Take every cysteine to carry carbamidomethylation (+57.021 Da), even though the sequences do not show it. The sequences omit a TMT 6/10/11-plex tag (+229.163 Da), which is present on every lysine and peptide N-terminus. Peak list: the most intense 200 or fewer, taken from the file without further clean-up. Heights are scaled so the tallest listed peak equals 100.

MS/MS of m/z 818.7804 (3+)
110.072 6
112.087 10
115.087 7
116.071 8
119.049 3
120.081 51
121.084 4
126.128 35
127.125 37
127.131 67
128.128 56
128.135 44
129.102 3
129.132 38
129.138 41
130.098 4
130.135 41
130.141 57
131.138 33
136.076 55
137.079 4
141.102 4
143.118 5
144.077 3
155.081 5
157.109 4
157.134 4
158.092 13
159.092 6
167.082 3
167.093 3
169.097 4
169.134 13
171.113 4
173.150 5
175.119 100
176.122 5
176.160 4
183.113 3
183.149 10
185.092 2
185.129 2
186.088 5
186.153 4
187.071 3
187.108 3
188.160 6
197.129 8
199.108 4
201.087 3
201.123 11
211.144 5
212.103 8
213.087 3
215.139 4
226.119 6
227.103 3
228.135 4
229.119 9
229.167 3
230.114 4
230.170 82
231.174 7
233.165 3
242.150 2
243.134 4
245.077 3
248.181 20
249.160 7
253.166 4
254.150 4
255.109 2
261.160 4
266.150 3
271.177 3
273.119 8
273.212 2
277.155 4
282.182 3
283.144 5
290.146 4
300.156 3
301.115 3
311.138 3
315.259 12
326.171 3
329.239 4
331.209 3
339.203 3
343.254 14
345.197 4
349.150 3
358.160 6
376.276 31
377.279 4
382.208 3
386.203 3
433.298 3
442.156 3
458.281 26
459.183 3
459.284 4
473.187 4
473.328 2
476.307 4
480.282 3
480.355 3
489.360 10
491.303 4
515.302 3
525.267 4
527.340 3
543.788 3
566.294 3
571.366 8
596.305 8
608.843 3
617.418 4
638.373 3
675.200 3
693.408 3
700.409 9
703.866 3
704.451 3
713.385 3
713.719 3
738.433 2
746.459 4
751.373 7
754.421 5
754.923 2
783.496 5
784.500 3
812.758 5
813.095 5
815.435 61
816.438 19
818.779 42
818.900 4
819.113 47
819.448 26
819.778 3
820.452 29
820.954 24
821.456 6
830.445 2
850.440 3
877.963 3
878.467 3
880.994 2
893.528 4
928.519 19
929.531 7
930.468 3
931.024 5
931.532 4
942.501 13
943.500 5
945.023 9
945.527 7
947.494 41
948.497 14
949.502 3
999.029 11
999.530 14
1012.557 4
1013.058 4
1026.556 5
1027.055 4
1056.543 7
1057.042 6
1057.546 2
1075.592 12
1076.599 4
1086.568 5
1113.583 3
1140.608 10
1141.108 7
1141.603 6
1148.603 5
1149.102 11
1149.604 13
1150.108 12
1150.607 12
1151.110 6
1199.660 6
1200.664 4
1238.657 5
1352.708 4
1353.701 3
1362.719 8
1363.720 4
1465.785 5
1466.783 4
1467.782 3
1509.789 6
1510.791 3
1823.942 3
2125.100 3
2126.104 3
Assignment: IDLEDIFYLRPVGQYLDR [high]
Elemental formula: C111[13C]4H177N26[15N]O32
Theoretical neutral mass: 2453.3158 Da
Matched intensity: 76%
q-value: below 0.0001
From protein: FAD-dependent thymidylate synthase (Synpcc7942_1044, Q31PE5)
Taxon: Synechococcus elongatus
Assignments: 175.12 is y1 | 230.17 is intact tag | 127.13 is tag reporter | 815.44 is b5 | 130.14 is tag reporter | 128.13 is tag reporter | 136.08 is imm Y | 120.08 is imm F | 819.11 is precursor(3+) M+1 | 128.14 is tag reporter | 818.78 is precursor(3+) | 130.14 is tag reporter | 947.49 is y8 | 129.14 is tag reporter | 129.13 is tag reporter | 127.13 is tag reporter | 126.13 is tag reporter | 131.14 is tag reporter | 820.45 is y13(2+) | 819.45 is precursor(3+) M+2 | 458.28 is b2 | 820.95 is y13(2+) M+1 | 928.52 is b6 | 816.44 is b5 M+1 | 343.25 is b1 | 948.50 is y8 M+1 | 999.53 is y16(2+) M+1 | 169.13 is int. PV-28 | 158.09 is y1-17 | 1075.59 is b7 | 315.26 is a1 | 201.12 is int. DL-28 | 999.03 is y16(2+) | 112.09 is imm R-17 | 1140.61 is b17(2+) | 229.12 is int. DL | 945.02 is b14(2+) | 700.41 is b4 | 273.12 is y2-17 | 197.13 is int. PV | 1362.72 is y11-17 | 571.37 is b3 | 945.53 is b14(2+) M+1 | 1141.11 is b17(2+) M+1 | 249.16 is int. YL-28 | 751.37 is y6 | 1056.54 is y17(2+) | 929.53 is b6 M+1 | 231.17 is intact tag M+1 | 821.46 is y13(2+) M+2 | 1509.79 is y12-17 | 1199.66 is y10-17 | 1057.04 is y17(2+) M+1 | 358.16 is int. DLE | 1141.60 is b17(2+) M+2 | 1086.57 is y9-17 | 186.09 is int. GQ | 754.42 is b10(2+) | 1238.66 is b8 | 1026.56 is b15(2+) | 176.12 is y1 M+1 | 283.14 is int. FY-28 | 290.15 is y2 | 1076.60 is b7 M+1 | 1363.72 is y11-17 M+1 | 243.13 is int. LE | 157.11 is y1-18 | 261.16 is int. IF | 121.08 is imm F M+1 | 1027.06 is b15(2+) M+1 | 254.15 is int. PVG | 137.08 is imm Y M+1 | 473.19 is int. DLED | 459.28 is b2 M+1 | 277.16 is int. YL | 1200.66 is y10-17 M+1 | 215.14 is int. LE-28 | 382.21 is int. PVGQ | 386.20 is y3-17 | 878.47 is y14(2+) M+1 | 566.29 is y4 | 233.17 is int. IF-28 | 245.08 is int. ED | 850.44 is y7 | 877.96 is y14(2+) | 819.78 is precursor(3+) M+3 | 930.47 is y8-17 | 949.50 is y8 M+2 | 311.14 is int. FY | 608.84 is y10(2+) | 543.79 is y9-17(2+) | 349.15 is int. GQY | 1510.79 is y12-17 M+1 | 754.92 is b10(2+) M+1 | 1057.55 is y17(2+) M+2 | 880.99 is b13(2+)

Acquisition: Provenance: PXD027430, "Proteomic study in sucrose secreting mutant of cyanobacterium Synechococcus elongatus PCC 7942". Species of origin: Synechococcus elongatus PCC 7942 = FACHB-805. Recorded for this sample: strain: PCC 7942. The protease here was trypsin. Data acquired on Q Exactive HF.